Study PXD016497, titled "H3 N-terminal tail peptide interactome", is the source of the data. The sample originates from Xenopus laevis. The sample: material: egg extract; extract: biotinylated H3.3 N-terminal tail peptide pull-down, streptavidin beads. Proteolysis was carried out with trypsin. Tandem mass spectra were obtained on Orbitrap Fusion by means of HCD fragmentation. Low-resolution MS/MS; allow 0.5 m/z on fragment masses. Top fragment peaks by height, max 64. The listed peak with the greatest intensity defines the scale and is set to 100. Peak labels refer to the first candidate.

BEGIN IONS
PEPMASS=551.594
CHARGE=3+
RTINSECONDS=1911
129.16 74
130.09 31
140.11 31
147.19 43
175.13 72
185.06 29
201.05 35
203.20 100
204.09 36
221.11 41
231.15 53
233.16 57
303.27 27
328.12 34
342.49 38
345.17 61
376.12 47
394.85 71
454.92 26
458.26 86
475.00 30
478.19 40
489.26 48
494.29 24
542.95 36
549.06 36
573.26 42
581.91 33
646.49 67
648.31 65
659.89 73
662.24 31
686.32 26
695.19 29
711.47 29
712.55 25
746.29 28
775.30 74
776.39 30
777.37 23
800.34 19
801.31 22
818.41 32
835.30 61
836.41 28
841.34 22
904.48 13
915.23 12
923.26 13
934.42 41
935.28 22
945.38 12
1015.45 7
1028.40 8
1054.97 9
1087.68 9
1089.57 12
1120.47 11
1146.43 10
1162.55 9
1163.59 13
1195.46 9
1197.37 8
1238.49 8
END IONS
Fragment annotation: y1 +K 147.19, y3 +VG 303.27, y8 835.30, y9 +V 934.42, y11 +DL 1162.55, y11^2 581.91, y12^2 +E 646.49, y13^3 +M 475.00, b2 +TE 231.15, b7 818.41, b10 +SSK 1120.47, b7-H2O 800.34, a2 203.20, y8 13C 836.41, y9 13C 935.28
Sequence: TEMEDLVSSKDDVGK - 0.99
Mods: none
Explained intensity: 26%
Cleavages seen: 8 of 14
Neutral mass: 1651.760 Da
Residues whose order the peaks leave open: T1-E2, D5-L6, S8-K10, V13-G14